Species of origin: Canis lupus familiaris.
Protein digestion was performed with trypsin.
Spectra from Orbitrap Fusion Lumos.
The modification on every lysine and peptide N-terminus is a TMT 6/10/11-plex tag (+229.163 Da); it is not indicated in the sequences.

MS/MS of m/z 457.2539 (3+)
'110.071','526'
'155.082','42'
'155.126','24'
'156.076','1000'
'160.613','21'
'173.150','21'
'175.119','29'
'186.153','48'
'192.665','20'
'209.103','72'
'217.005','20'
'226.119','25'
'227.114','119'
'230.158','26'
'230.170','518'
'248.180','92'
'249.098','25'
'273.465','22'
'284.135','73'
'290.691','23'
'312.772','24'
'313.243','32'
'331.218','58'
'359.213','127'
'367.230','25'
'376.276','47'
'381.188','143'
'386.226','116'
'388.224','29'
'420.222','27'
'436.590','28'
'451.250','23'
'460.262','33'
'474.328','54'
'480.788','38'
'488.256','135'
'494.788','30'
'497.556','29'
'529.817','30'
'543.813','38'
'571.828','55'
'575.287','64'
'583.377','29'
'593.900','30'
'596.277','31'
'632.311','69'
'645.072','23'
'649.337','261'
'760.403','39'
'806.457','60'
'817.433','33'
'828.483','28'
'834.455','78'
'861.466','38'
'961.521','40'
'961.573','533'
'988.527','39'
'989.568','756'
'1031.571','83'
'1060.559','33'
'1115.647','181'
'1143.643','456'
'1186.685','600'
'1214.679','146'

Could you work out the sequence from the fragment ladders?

Since the precursor at m/z 457.2539 has charge 3+, its neutral mass is 1368.740 Da.

y-ion ladder, read starting at the C-terminus, from H2O plus a proton (19.018):
y1 156.076: +137.058 = H
y2 227.114: +71.038 = A
y3 284.135: +57.021 = G
y4 381.188: +97.053 = P
MH+ - last y ion: 988.56 = a stretch of undetermined residues

b series read N-terminus first; origin at a proton (1.007):
b1 359.213: +358.206 = E with the terminal +229.16
b2 488.256: +129.043 = E
b3 575.287: +87.031 = S
b4 632.311: +57.024 = G
b5 989.568: +357.257 = K(+229.16)
b7 1143.643: +154.075 = a mass that would fit G + P
b8 1214.679: +71.036 = A
What remains between the final b ion and the whole peptide (MH+, less water)? 137.06 = H

With a calculated mass of 1368.740 Da, EESGKPGAH is the matched peptide.

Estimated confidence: 0.99
Peak identities:
mz,ion
110.07,immonium H
155.08,internal PG
156.08,y1
209.10,y2-H2O
226.12,internal PGA
227.11,y2
230.17,intact tag
284.14,y3
331.22,a1
359.21,b1
381.19,y4
451.25,prec-H2O 3+
460.26,a2
488.26,b2
543.81,b6 2+
575.29,b3
583.38,internal KPGA
632.31,b4
961.57,a5
989.57,b5
1115.65,a7
1143.64,b7
1186.69,a8
1214.68,b8